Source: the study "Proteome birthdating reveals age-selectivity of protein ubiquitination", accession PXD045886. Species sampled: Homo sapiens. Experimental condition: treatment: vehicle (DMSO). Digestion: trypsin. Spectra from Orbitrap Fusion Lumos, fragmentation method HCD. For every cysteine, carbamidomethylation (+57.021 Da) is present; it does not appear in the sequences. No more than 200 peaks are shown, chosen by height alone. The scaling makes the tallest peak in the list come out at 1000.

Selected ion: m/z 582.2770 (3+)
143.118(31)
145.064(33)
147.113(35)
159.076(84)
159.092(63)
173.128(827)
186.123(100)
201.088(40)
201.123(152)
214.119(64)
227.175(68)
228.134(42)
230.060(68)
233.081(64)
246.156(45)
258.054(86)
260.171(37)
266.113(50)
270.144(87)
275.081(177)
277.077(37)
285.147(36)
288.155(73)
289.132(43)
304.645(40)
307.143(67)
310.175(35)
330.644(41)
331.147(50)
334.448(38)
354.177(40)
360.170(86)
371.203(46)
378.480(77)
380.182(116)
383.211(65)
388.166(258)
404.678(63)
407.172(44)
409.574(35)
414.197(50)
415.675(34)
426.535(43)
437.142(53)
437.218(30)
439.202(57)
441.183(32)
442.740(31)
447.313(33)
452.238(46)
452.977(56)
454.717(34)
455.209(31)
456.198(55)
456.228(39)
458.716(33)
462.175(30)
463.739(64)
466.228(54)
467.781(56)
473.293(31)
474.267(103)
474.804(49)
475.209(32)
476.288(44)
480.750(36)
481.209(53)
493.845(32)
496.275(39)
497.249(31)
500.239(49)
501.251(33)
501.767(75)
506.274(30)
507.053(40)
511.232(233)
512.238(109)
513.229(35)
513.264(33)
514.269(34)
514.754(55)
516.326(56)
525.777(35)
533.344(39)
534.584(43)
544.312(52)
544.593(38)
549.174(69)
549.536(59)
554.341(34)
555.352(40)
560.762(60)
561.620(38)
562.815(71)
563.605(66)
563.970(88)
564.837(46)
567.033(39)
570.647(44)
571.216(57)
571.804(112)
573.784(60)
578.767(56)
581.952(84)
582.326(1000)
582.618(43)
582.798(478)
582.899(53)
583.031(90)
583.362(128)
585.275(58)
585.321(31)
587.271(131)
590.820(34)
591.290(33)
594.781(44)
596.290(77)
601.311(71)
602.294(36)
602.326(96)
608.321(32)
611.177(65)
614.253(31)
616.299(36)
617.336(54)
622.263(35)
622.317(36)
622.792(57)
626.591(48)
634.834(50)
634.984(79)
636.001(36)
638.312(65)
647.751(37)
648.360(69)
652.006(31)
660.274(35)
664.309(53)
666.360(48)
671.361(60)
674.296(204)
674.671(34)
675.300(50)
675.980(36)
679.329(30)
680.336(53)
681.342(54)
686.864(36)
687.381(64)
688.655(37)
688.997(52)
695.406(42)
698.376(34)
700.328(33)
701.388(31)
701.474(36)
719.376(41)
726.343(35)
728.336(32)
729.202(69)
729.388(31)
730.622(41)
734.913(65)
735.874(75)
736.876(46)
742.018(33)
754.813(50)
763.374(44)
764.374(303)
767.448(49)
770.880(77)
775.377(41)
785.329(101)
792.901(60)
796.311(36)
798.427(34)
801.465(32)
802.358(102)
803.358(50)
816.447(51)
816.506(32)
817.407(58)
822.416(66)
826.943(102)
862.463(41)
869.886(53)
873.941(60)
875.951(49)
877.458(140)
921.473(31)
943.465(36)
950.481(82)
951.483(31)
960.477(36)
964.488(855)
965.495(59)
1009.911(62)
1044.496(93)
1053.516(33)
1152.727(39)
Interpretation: CNLLAEK[GG]QYGFCK (prob. 99%)
Mods: a diglycine remnant of ubiquitin on K7
Chemical formula: C75H117N21O23S2
Monoisotopic mass: 1743.8073 Da
Error: +1.1 ppm
Matched intensity: 15%
Cleavages seen: 11 of 12
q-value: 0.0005
Residues the ladder does not order: G10-F11
Labelled peaks: 147.113: y1; 258.054: b2-NH3; 275.081: b2; 289.132: y2-H2O; 307.143: y2; 360.170: a3; 388.166: b3; 501.251: b4; 511.232: y4; 512.238: y4 isotope; 587.271: y8++; 622.792: y9++; 674.296: y5; 675.300: y5 isotope; 679.329: y10++; 735.874: y11++; 785.329: y6-NH3; 792.901: y12++; 802.358: y6; 803.358: y6 isotope; 943.465: b7; 1044.496: y7; 1053.516: b8-H2O